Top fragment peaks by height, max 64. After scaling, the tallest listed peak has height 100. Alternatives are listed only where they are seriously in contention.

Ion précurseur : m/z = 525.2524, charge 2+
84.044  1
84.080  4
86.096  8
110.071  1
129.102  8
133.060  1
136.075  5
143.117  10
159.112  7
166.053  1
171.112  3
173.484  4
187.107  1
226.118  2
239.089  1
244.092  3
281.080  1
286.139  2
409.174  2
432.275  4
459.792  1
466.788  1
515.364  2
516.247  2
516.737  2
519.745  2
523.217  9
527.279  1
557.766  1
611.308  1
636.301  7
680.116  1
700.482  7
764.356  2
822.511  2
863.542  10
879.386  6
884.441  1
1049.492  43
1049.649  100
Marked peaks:
166.053  y1
281.080  y2
409.174  y3
523.217  y4
636.301  y5
764.356  y6
879.386  y7
171.112  b2
286.139  b3
527.279  b5
884.441  b8
143.117  a2
516.247  precursor-H2O++
516.737  precursor-NH3++
1049.492  precursor
84.044  imm. Q-NH3
84.080  imm. K-NH3
86.096  imm. L/I
Peptide matches: {"GLDQINKDM[Oxidation]": "99%"}
Modified residues: oxidation on M9
Calculated mass: 1048.4859 Da
Intensity explained: 39%
Bonds covered: 7 of 8
Measured neutral mass: 1048.490 Da
Order not fixed by the main ion series: G1-L2

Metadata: The sample was taken from Homo sapiens. Sample details: run type: fraction series; strain: SK-N-MC expressing HLA-A*02:01; material: cells; health: Ewing sarcoma; treatment: untreated; extract: HLA class I peptides (bb7.2 immunoprecipitation); fraction: 5. No protease was added before measurement. Acquisition was done on Orbitrap Fusion.